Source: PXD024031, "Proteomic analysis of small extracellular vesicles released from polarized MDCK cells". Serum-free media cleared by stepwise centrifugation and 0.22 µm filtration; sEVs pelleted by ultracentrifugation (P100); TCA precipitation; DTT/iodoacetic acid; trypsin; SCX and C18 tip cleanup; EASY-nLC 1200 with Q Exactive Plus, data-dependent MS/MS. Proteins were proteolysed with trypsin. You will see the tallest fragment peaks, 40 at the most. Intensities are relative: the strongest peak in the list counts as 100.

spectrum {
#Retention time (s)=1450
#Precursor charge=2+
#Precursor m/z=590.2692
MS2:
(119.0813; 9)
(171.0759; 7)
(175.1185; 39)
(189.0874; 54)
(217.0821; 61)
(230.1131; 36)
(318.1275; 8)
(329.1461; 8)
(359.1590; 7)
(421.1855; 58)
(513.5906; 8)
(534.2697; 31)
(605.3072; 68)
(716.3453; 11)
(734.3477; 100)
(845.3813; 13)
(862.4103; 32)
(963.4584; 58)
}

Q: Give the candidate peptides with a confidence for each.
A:
1. SETQEAIMDR 0.99

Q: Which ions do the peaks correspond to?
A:
175.1185,y1
189.0874,a2
217.0821,b2
230.1131,int TQ
318.1275,b3
329.1461,int QEA
421.1855,y3
534.2697,y4
605.3072,y5
716.3453,y6-H2O
734.3477,y6
845.3813,y7-NH3
862.4103,y7
963.4584,y8